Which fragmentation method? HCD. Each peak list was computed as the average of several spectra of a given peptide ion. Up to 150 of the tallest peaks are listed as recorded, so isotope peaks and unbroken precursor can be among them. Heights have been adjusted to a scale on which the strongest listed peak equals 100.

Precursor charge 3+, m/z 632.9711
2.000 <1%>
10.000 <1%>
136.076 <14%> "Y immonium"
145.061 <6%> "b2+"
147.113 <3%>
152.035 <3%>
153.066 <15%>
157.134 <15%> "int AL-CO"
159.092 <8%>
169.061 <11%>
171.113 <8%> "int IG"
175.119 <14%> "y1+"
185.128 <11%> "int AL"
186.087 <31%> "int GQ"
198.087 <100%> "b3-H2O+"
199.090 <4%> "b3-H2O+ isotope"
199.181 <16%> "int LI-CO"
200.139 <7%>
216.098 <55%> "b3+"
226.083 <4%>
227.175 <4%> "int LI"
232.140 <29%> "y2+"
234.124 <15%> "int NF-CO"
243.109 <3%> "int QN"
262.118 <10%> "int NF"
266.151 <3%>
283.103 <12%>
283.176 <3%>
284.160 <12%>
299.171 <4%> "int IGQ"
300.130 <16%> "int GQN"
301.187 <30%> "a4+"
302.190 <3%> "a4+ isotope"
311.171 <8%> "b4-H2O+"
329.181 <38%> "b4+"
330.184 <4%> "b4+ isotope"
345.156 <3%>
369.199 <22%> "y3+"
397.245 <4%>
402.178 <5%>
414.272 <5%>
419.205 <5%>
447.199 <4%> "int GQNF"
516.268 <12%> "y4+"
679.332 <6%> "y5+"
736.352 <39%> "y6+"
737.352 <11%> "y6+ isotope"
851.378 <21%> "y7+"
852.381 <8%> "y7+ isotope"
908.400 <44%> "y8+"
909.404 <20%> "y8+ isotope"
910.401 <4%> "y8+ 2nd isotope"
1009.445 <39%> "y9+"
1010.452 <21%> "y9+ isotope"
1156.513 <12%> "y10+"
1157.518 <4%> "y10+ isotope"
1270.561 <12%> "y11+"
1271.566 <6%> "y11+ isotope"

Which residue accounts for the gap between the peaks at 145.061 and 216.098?
Observed difference: 71.037. Matching residue: alanine (A). Residue mass: 71.037.

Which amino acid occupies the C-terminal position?
R = arginine.

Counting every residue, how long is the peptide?
The peptide has 18 residues.

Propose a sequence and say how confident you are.
GSALIGQNFTGN[Deamidated]GYFHGR
Conf.: 99%